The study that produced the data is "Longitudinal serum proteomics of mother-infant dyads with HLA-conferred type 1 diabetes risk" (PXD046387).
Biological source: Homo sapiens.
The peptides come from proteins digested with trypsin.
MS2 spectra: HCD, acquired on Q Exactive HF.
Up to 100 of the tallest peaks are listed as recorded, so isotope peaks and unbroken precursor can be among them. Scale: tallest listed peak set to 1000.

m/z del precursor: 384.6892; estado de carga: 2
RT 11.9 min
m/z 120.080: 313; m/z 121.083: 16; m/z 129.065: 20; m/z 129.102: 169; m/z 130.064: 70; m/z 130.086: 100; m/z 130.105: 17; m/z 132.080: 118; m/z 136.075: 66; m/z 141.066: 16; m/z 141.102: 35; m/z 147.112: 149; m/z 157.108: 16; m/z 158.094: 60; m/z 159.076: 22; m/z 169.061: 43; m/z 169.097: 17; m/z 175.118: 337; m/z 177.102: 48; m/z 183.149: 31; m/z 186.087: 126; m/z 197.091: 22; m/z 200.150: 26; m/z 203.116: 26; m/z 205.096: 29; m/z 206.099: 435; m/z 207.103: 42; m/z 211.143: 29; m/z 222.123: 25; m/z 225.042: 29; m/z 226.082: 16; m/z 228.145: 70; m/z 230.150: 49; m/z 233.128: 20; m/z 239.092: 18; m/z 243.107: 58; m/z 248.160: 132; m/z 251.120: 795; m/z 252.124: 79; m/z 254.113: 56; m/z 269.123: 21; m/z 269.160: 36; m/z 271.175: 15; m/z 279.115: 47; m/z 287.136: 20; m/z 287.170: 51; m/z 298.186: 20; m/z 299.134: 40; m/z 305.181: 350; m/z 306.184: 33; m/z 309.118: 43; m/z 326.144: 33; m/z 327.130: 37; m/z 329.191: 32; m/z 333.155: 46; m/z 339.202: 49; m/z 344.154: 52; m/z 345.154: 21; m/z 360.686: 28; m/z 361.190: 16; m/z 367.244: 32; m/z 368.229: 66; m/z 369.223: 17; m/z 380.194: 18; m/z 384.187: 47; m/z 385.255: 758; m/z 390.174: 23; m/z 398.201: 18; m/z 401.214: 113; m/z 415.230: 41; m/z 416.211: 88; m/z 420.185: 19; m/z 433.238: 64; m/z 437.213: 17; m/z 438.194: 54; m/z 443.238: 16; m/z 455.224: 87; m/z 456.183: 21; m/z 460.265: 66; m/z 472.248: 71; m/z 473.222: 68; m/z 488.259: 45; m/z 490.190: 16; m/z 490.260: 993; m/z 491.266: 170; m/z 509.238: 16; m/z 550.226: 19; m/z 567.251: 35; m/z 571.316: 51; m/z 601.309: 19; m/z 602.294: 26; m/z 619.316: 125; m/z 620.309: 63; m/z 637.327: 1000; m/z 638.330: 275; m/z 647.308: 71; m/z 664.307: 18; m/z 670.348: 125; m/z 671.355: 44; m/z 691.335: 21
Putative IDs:
- MFGQGTK - confident, 99%
Modified residues: none
Elemental formula: C33H53N9O10S
Precursor error: +0.3 ppm
Matched intensity: 59%
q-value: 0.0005
From protein: Immunoglobulin kappa light chain (P0DOX7)
Measured neutral mass: 767.364 Da
Peaks accounted for:
- imm F, 120.080
- imm F+i, 121.083
- y1-18, 129.102
- y1-17, 130.086
- y1-18+i, 130.105
- GT-18 internal, 141.066
- y1, 147.112
- GT internal, 159.076
- FG-28 internal, 177.102
- GQ internal, 186.087
- FG internal, 205.096
- y2-18, 230.150
- GQG internal, 243.107
- y2, 248.160
- a2, 251.120
- a2+i, 252.124
- QGT-18 internal, 269.123
- b2, 279.115
- QGT internal, 287.136
- y3-18, 287.170
- y3, 305.181
- y3+i, 306.184
- FGQ internal, 333.155
- GQGT internal, 344.154
- GQGT internal+i, 345.154
- FGQG internal, 390.174
- y4-18, 415.230
- y4-17, 416.211
- y4, 433.238
- y5-18, 472.248
- y5, 490.260
- y5+i, 491.266
- y6-18, 619.316
- y6, 637.327
- y6+i, 638.330